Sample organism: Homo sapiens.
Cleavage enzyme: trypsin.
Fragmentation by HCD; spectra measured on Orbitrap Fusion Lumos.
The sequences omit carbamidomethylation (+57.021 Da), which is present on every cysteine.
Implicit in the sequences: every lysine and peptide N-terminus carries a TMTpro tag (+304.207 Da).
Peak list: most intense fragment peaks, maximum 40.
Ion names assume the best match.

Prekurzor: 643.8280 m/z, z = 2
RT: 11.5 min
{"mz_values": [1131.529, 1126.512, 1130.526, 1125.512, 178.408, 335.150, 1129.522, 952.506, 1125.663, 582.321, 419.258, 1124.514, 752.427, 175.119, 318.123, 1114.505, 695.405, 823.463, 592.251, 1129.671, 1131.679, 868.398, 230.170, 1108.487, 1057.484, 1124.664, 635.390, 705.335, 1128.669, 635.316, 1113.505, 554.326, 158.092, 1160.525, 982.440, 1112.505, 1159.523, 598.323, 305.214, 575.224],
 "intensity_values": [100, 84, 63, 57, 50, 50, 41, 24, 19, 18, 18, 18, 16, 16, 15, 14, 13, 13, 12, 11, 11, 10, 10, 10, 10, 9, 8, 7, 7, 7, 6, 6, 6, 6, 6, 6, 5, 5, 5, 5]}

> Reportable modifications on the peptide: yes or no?
No modifications to list.

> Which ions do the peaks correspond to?
175.119: y(1) +R, 335.150: y(2) +C, 592.251: y(5) +GAE, 705.335: y(6) +L, 868.398: y(7) +Y, 419.258: b(1) +N, 582.321: b(2) +Y, 695.405: b(3) +L, 752.427: b(4) +G, 823.463: b(5) +A, 952.506: b(6) +E, 158.092: y(1)-NH3, 318.123: y(2)-NH3, 575.224: y(5)-NH3, 554.326: a(2), 635.316: precursor-NH3²⁺, 305.214: whole tag

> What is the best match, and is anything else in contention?
* NYLGAECR (prob. 0.99)

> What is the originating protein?
Protein flightless-1 homolog (FLII, Q13045), residues 570 to 577.